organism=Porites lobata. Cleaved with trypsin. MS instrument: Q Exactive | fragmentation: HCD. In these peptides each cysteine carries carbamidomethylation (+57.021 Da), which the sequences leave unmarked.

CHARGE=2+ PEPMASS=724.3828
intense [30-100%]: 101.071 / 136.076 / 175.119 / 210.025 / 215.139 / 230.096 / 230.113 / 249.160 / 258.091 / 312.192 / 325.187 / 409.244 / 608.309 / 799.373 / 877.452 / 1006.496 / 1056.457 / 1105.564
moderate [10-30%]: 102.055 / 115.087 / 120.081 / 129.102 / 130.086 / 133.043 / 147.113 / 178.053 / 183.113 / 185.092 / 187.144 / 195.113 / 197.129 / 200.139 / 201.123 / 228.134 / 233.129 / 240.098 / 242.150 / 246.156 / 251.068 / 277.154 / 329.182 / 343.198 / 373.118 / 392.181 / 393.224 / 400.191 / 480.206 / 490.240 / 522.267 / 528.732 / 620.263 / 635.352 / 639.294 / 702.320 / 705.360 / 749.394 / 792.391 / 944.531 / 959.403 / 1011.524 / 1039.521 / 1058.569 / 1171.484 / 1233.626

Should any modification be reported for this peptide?
No, none.

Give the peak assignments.
101.071	Q immonium
102.055	E immonium
120.081	F immonium
175.119	y1
187.144	a2
197.129	b2-H2O
215.139	b2
246.156	y2
325.187	b3-H2O
329.182	TQV internal
343.198	b3
393.224	y3
522.267	y4
608.309	y10-H2O^2
635.352	y5
749.394	y6
877.452	y7
1006.496	y8
1105.564	y9
1233.626	y10

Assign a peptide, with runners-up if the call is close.
LTQVEQNLEFAR (very high)

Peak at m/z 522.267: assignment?
The ion at m/z 522.267 is y4, corresponding to the last 4 residues (EFAR), charge 1+.

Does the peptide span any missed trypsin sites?
It has none.

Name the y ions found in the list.
y1, y2, y3, y4, y5, y6, y7, y8, y9 and y10.

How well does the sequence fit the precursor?
Error in ppm: +3.0 (calculated m/z 724.3806).